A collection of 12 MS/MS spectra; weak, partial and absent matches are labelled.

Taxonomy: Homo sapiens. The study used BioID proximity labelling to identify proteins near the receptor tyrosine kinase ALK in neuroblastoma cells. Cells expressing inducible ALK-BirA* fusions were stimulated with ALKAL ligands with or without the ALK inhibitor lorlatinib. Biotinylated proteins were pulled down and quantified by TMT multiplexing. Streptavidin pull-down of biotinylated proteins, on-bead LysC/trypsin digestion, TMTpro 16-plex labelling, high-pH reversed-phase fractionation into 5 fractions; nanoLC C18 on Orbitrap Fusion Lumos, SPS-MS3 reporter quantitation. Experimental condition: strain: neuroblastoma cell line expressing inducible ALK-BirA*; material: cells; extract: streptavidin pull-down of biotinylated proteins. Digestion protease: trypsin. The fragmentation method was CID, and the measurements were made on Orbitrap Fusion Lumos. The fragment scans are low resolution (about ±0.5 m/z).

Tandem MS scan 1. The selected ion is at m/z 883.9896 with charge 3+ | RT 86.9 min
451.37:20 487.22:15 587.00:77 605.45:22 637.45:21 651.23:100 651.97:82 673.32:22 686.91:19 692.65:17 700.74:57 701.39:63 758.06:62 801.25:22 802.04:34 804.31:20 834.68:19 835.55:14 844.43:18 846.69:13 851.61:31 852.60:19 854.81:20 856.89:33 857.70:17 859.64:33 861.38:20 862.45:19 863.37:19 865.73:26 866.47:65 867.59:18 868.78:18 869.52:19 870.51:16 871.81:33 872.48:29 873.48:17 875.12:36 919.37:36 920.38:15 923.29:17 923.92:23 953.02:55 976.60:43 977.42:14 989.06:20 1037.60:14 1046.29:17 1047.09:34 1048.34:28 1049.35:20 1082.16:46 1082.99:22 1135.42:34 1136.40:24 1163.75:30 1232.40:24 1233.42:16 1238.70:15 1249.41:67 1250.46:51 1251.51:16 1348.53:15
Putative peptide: [TMTpro]-HC[Methylthio]EC[Methylthio]STDEVNSEDMDAYC[Methylthio]R via the M+1 peak
Probability correct: 99%
Competing matches: -
Peaks accounted for:
| m/z | ion |
|---|---|
| 487.22 | y3 |
| 587.00 | b7 2+ |
| 651.23 | b8 2+ |
| 673.32 | y5 |
| 700.74 | b9 2+ |
| 758.06 | b10 2+ |
| 801.25 | b11 2+ |
| 804.31 | y6 |
| 865.73 | b12 2+ |
| 919.37 | y7 |
| 920.38 | y7 iso1 |
| 923.29 | b13 2+ |
| 989.06 | b14 2+ |
| 1037.60 | b15-H2O 2+ |
| 1046.29 | b15 2+ |
| 1082.16 | b16 2+ |
| 1135.42 | y9 |
| 1136.40 | y9 iso1 |
| 1163.75 | b17 2+ |
| 1249.41 | y10 |
| 1250.46 | y10 iso1 |
| 1348.53 | y11 |

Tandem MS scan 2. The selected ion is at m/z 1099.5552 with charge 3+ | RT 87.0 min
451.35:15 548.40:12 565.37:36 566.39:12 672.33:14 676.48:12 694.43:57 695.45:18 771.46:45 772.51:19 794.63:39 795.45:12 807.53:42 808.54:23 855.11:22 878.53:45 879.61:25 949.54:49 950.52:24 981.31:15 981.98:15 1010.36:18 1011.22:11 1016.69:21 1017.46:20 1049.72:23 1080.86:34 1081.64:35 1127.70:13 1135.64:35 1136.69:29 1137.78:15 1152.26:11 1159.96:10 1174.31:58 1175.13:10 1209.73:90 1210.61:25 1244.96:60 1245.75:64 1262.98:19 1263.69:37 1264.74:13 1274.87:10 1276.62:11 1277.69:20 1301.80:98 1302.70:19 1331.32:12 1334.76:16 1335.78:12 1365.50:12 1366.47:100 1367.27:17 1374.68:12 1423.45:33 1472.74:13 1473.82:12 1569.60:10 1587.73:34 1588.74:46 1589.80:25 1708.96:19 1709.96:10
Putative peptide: [TMTpro]-HTEVPTGTC[Trioxidation]PVDPFEAQWAALENK[TMTpro]
Probability correct: 85%
Competing matches: other, probability 15%
Peaks accounted for:
| m/z | ion |
|---|---|
| 451.35 | y1 |
| 548.40 | y2-NH3 |
| 565.37 | y2 |
| 566.39 | y2 iso1 |
| 672.33 | b3 |
| 676.48 | y3-H2O |
| 694.43 | y3 |
| 695.45 | y3 iso1 |
| 771.46 | b4 |
| 772.51 | b4 iso1 |
| 807.53 | y4 |
| 808.54 | y4 iso1 |
| 878.53 | y5 |
| 879.61 | y5 iso1 |
| 949.54 | y6 |
| 950.52 | y6 iso1 |
| 981.98 | b15 2+ |
| 1010.36 | y15 2+ |
| 1081.64 | b17 2+ |
| 1127.70 | b8 |
| 1135.64 | y7 |
| 1136.69 | y7 iso1 |
| 1174.31 | b18 2+ |
| 1245.75 | b20 2+ |
| 1263.69 | y8 |
| 1264.74 | y8 iso1 |
| 1334.76 | y9 |
| 1335.78 | y9 iso1 |
| 1366.47 | b22 2+ |
| 1423.45 | b23 2+ |

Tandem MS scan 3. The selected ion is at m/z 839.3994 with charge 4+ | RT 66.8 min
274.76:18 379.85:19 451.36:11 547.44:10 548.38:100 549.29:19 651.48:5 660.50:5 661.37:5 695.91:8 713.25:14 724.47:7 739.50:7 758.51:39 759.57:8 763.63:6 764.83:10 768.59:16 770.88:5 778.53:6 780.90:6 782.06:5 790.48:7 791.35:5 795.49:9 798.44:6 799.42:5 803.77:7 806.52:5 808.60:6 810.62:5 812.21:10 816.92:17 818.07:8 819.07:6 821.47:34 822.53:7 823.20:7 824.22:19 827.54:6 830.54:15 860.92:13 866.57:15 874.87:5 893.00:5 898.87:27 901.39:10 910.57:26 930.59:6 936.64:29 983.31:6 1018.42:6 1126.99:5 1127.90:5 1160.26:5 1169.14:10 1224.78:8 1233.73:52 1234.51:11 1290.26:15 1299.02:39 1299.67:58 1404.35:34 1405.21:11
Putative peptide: TREEEEDSTIEASDQVSDDTVEMPLPK[TMTpro]
Probability correct: 90%
Competing matches: -
Peaks accounted for:
| m/z | ion |
|---|---|
| 274.76 | y2 2+ |
| 379.85 | y4 2+ |
| 451.36 | y1 |
| 548.38 | y2 |
| 549.29 | y2 iso1 |
| 660.50 | b11 2+ |
| 661.37 | y3 |
| 695.91 | b12 2+ |
| 739.50 | b13 2+ |
| 758.51 | y4 |
| 759.57 | y4 iso1 |
| 768.59 | y11 2+ |
| 860.92 | b15 2+ |
| 901.39 | b16-H2O 2+ |
| 910.57 | b16 2+ |
| 930.59 | y14-H2O 2+ |
| 983.31 | y15 2+ |
| 1169.14 | b21 2+ |
| 1224.78 | b22-H2O 2+ or y20-H2O 2+ |
| 1233.73 | y20 2+ or b22 2+ |
| 1290.26 | b23-H2O 2+ |
| 1299.02 | b23 2+ |
| 1404.35 | b25 2+ |

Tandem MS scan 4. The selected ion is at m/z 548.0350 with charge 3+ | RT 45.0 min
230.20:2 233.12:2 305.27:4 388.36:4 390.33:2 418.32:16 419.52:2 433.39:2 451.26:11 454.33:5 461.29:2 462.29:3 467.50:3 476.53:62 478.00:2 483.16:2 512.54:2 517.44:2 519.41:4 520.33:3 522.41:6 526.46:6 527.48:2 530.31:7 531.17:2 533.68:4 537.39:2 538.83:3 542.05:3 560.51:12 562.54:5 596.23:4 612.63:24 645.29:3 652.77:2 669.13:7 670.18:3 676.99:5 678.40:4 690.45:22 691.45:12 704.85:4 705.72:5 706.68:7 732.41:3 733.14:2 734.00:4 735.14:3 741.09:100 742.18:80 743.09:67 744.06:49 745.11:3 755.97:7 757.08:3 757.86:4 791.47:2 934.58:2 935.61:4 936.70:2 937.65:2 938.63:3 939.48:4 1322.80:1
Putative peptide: [TMTpro]-ITK[TMTpro]PAAK[TMTpro] via the M+1 peak
Probability correct: 95%
Competing matches: -
Peaks accounted for:
| m/z | ion |
|---|---|
| 418.32 | b1 |
| 419.52 | b1 iso1 |
| 451.26 | y1 |
| 476.53 | b3 2+ |
| 519.41 | b2 |
| 522.41 | y2 |
| 560.51 | b5 2+ |
| 612.63 | y6 2+ |
| 690.45 | y4 |
| 691.45 | y4 iso1 |
| 934.58 | b3-NH3 |

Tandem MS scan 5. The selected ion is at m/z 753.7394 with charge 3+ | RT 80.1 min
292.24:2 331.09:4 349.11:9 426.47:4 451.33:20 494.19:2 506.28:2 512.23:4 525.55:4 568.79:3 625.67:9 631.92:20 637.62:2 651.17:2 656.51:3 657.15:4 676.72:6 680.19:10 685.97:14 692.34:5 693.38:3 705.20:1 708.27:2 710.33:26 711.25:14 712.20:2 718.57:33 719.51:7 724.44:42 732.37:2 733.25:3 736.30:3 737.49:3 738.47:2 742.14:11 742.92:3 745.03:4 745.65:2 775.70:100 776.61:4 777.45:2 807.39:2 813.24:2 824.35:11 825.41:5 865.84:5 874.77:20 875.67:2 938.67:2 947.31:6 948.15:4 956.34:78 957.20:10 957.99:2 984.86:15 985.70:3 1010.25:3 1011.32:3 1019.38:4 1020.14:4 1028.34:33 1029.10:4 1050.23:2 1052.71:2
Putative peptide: [TMTpro]-NK[TMTpro]PTSLWNPTYGSW
Probability correct: 99%
Competing matches: -
Peaks accounted for:
| m/z | ion |
|---|---|
| 331.09 | y3-H2O |
| 349.11 | y3 |
| 512.23 | y4 |
| 625.67 | b6 2+ |
| 692.34 | y6-H2O |
| 710.33 | y6 |
| 711.25 | y6 iso1 |
| 718.57 | b7 2+ |
| 775.70 | b8 2+ |
| 824.35 | y7 |
| 825.41 | y7 iso1 |
| 874.77 | b10 2+ |
| 956.34 | b11 2+ |
| 984.86 | b12 2+ |
| 1028.34 | b13 2+ |

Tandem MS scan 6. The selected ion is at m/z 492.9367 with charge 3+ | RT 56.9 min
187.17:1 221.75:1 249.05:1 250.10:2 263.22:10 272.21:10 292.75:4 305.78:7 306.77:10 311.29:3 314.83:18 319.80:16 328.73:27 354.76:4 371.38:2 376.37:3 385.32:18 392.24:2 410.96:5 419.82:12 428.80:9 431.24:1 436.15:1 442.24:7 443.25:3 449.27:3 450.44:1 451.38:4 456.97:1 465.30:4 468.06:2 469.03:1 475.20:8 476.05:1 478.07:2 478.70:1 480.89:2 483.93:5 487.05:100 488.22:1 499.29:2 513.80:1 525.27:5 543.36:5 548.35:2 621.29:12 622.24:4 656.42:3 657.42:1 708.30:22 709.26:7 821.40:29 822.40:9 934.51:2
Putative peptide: [TMTpro]-HTILSPW[Dioxidation]MR
Probability correct: 55%
Competing matches: [TMTpro]-HTILSPWM[Dioxidation]R, probability 30%; other, probability 15%
Positional isomers that this scan does not fully resolve.
Peaks accounted for (best match):
| m/z | ion |
|---|---|
| 272.21 | b2 2+ |
| 311.29 | y4 2+ |
| 319.80 | b3-H2O 2+ |
| 328.73 | b3 2+ |
| 354.76 | y5 2+ |
| 376.37 | b4-H2O 2+ |
| 385.32 | b4 2+ |
| 419.82 | b5-H2O 2+ |
| 428.80 | b5 2+ |
| 442.24 | b1 |
| 443.25 | b1 iso1 |
| 487.05 | precursor-H2O 3+ |
| 525.27 | b2-H2O |
| 543.36 | b2 |
| 621.29 | y4 |
| 622.24 | y4 iso1 |
| 656.42 | b3 |
| 657.42 | b3 iso1 |
| 708.30 | y5 |
| 709.26 | y5 iso1 |
| 821.40 | y6 |
| 822.40 | y6 iso1 |
| 934.51 | y7 |

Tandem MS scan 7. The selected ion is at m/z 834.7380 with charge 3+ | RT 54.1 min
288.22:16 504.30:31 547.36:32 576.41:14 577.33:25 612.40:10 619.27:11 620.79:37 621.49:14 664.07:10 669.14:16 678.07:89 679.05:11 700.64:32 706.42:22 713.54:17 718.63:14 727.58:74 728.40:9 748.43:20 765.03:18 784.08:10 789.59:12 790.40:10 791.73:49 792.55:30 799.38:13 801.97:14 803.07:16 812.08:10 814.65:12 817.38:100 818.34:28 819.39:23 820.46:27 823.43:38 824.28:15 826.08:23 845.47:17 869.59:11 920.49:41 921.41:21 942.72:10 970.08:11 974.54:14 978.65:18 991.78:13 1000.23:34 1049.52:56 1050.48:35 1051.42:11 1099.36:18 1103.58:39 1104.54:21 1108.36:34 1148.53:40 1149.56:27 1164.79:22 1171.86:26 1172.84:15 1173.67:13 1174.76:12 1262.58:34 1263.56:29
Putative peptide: [TMTpro]-LEP[Oxidation]ANEEHNVETAEDSEIR
Probability correct: 70%
Competing matches: other, probability 30%
Peaks accounted for:
| m/z | ion |
|---|---|
| 288.22 | y2 |
| 504.30 | y4 |
| 547.36 | b2 |
| 619.27 | y5 |
| 620.79 | b8 2+ |
| 678.07 | b9 2+ |
| 700.64 | y12 2+ |
| 718.63 | b10-H2O 2+ |
| 727.58 | b10 2+ |
| 748.43 | y6 |
| 765.03 | y13 2+ |
| 791.73 | b11 2+ |
| 819.39 | y7 |
| 845.47 | b5 |
| 920.49 | y8 |
| 921.41 | y8 iso1 |
| 942.72 | b14 2+ |
| 974.54 | b6 |
| 978.65 | y17 2+ |
| 1000.23 | b15 2+ |
| 1049.52 | y9 |
| 1050.48 | y9 iso1 |
| 1103.58 | b7 |
| 1104.54 | b7 iso1 |
| 1108.36 | b17 2+ |
| 1148.53 | y10 |
| 1149.56 | y10 iso1 |
| 1164.79 | b18 2+ |
| 1262.58 | y11 |
| 1263.56 | y11 iso1 |

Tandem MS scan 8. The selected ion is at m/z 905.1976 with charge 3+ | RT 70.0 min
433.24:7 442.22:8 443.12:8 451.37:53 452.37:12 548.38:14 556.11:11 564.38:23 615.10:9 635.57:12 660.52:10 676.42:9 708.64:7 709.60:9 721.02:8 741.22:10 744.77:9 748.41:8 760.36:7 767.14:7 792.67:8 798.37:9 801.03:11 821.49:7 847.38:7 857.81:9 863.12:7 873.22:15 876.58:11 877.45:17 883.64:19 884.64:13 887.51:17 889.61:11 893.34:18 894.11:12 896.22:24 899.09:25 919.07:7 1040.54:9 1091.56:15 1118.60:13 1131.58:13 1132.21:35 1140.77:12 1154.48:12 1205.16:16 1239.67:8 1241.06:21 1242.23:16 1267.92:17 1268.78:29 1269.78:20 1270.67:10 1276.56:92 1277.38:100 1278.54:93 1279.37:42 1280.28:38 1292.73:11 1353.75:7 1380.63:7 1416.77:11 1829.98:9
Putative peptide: [TMTpro]-QNLSELEQLNENLK[TMTpro]K[TMTpro] via the M+1 peak
Probability correct: 99%
Competing matches: -
Peaks accounted for:
| m/z | ion |
|---|---|
| 433.24 | b1 |
| 442.22 | y2 2+ |
| 451.37 | y1 |
| 452.37 | y1 iso1 |
| 556.11 | y4 2+ |
| 615.10 | b8-H2O 2+ |
| 660.52 | b3 |
| 798.37 | y8 2+ |
| 876.58 | b5 |
| 883.64 | y2 |
| 884.64 | y2 iso1 |
| 899.09 | precursor-H2O 3+ |
| 919.07 | y10 2+ |
| 1118.60 | b7 |
| 1131.58 | b14 2+ or y14-H2O 2+ |
| 1140.77 | y14 2+ |
| 1239.67 | y5 |
| 1353.75 | y6 |
| 1829.98 | b13 |

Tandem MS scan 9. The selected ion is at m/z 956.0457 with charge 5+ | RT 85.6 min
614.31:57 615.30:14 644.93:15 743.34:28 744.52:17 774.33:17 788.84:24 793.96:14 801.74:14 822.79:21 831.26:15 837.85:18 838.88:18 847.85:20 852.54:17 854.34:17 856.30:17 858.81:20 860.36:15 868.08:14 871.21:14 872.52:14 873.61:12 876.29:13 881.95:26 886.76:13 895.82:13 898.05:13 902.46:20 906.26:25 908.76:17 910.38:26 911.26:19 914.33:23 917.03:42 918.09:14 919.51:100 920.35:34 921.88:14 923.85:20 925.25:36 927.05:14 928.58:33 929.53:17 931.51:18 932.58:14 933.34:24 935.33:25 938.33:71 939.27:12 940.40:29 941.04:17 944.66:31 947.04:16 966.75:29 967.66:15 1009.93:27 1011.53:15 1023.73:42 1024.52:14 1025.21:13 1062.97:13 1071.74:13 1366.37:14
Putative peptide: [TMTpro]-SDASREELAELAQQVNPEEIQLGEDEDEDEMDLEPNEVR via the M+1 peak
Probability correct: 90%
Competing matches: -
Peaks accounted for:
| m/z | ion |
|---|---|
| 614.31 | y5 |
| 615.30 | y5 iso1 |
| 743.34 | y6 |
| 744.52 | y6 iso1 |
| 856.30 | y7 |
| 917.03 | b14 2+ |
| 966.75 | b15 2+ |
| 1023.73 | b16 2+ |

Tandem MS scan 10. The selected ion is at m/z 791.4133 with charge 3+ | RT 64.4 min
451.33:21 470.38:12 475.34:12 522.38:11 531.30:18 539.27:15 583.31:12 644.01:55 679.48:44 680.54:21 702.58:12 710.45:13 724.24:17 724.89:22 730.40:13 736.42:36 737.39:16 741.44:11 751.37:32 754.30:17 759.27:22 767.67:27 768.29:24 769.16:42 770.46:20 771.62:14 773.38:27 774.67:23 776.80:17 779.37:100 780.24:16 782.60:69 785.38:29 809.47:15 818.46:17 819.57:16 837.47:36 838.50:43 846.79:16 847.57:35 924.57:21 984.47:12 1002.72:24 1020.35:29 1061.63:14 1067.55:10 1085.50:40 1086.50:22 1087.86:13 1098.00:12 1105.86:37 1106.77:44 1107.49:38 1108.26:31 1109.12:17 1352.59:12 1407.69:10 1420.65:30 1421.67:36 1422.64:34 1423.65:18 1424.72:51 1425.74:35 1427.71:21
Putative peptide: [TMTpro]-MFWQSTPQHSTGPMK[TMTpro] via the M+1 peak
Probability correct: 99%
Competing matches: -
Peaks accounted for:
| m/z | ion |
|---|---|
| 451.33 | y1 |
| 522.38 | y7-H2O 2+ |
| 531.30 | y7 2+ |
| 583.31 | b2 |
| 644.01 | y9 2+ |
| 679.48 | y3 |
| 680.54 | y3 iso1 |
| 724.24 | b9 2+ |
| 736.42 | y4 |
| 737.39 | y4 iso1 |
| 741.44 | a3 |
| 751.37 | b3-H2O |
| 785.38 | precursor-H2O 3+ |
| 809.47 | b11-H2O 2+ |
| 818.46 | b11 2+ |
| 837.47 | y5 |
| 846.79 | b12 2+ |
| 924.57 | y6 |
| 984.47 | b5 |
| 1061.63 | y7 |
| 1067.55 | b6-H2O |
| 1085.50 | b6 |
| 1086.50 | b6 iso1 |

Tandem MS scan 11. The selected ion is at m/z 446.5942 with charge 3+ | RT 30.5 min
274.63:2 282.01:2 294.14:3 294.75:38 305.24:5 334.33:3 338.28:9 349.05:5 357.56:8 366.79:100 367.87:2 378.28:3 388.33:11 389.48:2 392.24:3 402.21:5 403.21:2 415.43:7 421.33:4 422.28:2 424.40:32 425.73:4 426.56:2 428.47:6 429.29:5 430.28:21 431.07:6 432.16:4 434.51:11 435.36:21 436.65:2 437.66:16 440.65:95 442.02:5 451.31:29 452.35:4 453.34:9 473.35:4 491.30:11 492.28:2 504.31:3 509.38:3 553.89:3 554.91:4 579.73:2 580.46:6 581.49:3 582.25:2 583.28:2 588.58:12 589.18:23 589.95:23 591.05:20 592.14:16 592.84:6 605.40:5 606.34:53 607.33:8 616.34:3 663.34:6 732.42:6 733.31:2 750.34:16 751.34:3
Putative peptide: [TMTpro]-SVN[Deamidated]GSHK[TMTpro]
Probability correct: 99%
Competing matches: -
Peaks accounted for:
| m/z | ion |
|---|---|
| 294.75 | y2 2+ |
| 338.28 | y3 2+ |
| 366.79 | y4 2+ |
| 392.24 | b1 |
| 424.40 | y5 2+ |
| 435.36 | b6-H2O 2+ |
| 440.65 | precursor-H2O 3+ |
| 451.31 | y1 |
| 452.35 | y1 iso1 |
| 491.30 | b2 |
| 492.28 | b2 iso1 |
| 606.34 | b3 |
| 607.33 | b3 iso1 |
| 663.34 | b4 |
| 750.34 | b5 |
| 751.34 | b5 iso1 |

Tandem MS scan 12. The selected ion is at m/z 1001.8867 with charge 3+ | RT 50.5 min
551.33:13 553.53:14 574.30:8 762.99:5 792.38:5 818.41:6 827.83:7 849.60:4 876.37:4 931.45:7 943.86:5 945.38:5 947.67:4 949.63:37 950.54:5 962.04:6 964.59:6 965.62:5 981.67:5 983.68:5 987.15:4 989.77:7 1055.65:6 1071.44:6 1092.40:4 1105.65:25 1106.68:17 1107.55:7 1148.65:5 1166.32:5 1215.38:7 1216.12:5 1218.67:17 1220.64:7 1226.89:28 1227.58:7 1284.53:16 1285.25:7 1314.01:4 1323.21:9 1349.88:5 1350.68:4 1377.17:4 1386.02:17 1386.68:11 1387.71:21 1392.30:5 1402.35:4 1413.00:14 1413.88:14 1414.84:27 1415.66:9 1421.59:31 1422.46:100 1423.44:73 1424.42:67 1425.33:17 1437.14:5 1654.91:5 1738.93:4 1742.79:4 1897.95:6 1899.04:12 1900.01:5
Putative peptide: [TMTpro]-MDQITAQK[TMTpro]EEDK[TMTpro]VGGTPSR via the M+1 peak
Probability correct: 99%
Competing matches: -
Peaks accounted for:
| m/z | ion |
|---|---|
| 551.33 | b2 |
| 553.53 | y8 2+ |
| 574.30 | y6 |
| 762.99 | b8 2+ |
| 792.38 | b4 |
| 949.63 | b11 2+ |
| 964.59 | b6 |
| 965.62 | b6 iso1 |
| 1055.65 | y14 2+ |
| 1092.40 | b7 |
| 1105.65 | y8 |
| 1106.68 | y8 iso1 |
| 1215.38 | b13 2+ |
| 1220.64 | y9 |
| 1226.89 | y17 2+ |
| 1284.53 | y18 2+ |
| 1323.21 | b16 2+ |
| 1349.88 | y10 |
| 1414.84 | b18 2+ |
| 1897.95 | b11 |